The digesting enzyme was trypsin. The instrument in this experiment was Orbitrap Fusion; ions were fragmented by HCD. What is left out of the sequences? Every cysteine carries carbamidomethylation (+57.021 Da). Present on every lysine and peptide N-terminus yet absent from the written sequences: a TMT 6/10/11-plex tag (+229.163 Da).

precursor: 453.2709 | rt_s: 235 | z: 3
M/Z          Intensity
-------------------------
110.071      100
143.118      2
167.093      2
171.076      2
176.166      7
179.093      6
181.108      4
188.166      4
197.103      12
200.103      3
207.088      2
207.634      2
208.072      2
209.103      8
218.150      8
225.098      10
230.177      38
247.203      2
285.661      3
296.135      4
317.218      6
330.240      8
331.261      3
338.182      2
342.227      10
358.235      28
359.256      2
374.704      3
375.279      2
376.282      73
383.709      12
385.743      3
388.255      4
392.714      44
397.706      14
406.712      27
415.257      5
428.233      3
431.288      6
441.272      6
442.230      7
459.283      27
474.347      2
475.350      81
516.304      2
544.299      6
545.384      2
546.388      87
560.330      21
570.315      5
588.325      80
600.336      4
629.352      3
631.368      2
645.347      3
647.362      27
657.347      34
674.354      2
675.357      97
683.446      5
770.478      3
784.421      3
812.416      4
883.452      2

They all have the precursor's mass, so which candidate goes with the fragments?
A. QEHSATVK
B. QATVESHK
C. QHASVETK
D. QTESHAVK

Option D: QTESHAVK.

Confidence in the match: very high
Matched peaks:
376.282: y1
475.350: y2
546.388: y3
683.446: y4
342.227: y4 2+
770.478: y5
385.743: y5 2+
358.235: b1
459.283: b2
588.325: b3
675.357: b4
812.416: b5
406.712: b5 2+
883.452: b6
442.230: b6 2+
359.256: y1-NH3
441.272: b2-H2O
570.315: b3-H2O
657.347: b4-H2O
397.706: b5-H2O 2+
330.240: a1
431.288: a2
560.330: a3
647.362: a4
784.421: a5
181.108: internal HA-CO
197.103: internal SH-CO
207.088: internal SH-H2O
209.103: internal HA
225.098: internal SH
296.135: internal SHA
110.071: imm(H)